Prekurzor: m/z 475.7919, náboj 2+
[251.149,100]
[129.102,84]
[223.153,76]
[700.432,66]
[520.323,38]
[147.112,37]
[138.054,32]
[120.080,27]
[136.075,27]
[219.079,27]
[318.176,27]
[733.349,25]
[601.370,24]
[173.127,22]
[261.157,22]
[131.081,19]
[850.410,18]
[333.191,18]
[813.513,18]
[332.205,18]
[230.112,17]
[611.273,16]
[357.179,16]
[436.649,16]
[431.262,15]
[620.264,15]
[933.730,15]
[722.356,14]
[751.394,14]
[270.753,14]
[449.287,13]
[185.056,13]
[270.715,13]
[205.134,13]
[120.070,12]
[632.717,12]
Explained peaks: y1 +K (147.112), y2 +N (261.157), y3 +G (318.176), y4 +I (431.262), y6 +VA (601.370), y7 +V (700.432), y8 +L (813.513), b2 +HL (251.149), b4 +VV (449.287), b5 +A (520.323), y1-18 (129.102), b3-18 (332.205), a2 (223.153)
Top hit: HLVVAIGNK
P(correct): 99%
Modified residues: none
Formula: C43H75N13O11
Error: -1.7 ppm
Intensity explained: 56%
Cleavages seen: 8 of 8
Source protein: CWF19-like protein 1 homolog (cwf-19L1, O16216)
Residues: 334-342

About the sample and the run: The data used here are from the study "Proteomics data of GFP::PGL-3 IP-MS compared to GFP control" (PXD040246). Source species: Caenorhabditis elegans. Sample details: material: embryos; treatment: heat stress (26 °C); extract: GFP-Trap immunoprecipitation. Enzyme used for proteolysis: trypsin. The measurements used Orbitrap Exploris 480 as the mass spectrometer and HCD for fragmentation.